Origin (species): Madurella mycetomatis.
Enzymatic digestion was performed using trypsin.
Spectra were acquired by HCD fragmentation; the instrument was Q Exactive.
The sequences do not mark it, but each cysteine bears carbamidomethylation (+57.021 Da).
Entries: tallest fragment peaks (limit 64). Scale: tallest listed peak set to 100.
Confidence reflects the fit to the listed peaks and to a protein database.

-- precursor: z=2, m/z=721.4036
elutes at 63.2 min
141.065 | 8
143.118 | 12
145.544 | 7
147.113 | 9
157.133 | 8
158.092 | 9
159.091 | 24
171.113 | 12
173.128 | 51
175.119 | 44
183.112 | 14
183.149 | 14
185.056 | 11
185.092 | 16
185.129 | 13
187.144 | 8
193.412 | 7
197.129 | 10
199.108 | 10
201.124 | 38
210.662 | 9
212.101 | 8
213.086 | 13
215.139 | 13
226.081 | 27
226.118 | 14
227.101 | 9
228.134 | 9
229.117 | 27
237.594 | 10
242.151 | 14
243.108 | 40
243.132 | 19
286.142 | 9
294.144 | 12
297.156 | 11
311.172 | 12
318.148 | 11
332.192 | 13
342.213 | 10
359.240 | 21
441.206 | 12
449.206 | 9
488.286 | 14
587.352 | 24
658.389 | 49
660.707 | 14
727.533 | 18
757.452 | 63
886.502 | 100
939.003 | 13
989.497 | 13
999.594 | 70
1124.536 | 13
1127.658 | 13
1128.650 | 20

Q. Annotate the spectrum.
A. 175.12 [y1] | 359.24 [y3] | 488.29 [y4] | 587.35 [y5] | 658.39 [y6] | 757.45 [y7] | 886.50 [y8] | 999.59 [y9] | 1127.66 [y10] | 201.12 [b2] | 158.09 [y1-17] | 342.21 [y3-17] | 183.11 [b2-18] | 297.16 [b3-18] | 173.13 [a2] | 143.12 [int. VA-28] | 157.13 [int. LA-28] | 171.11 [int. VA] | 185.13 [int. LA] | 215.14 [int. LE-28] | 228.13 [int. LN] | 229.12 [int. EV] | 242.15 [int. QL] | 243.11 [int. NQ] | 243.13 [int. LE]

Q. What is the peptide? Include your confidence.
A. SLNQLEVAVELAR - confident

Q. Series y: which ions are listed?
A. y1, y3, y4, y5, y6, y7, y8, y9 and y10.

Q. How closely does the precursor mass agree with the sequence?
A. Referenced to the computed m/z of 721.4041, the error is -0.7 ppm.

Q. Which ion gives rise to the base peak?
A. The peak at m/z 886.502 is the ion y8, which here means the last 8 residues (EVAVELAR), charge 1+.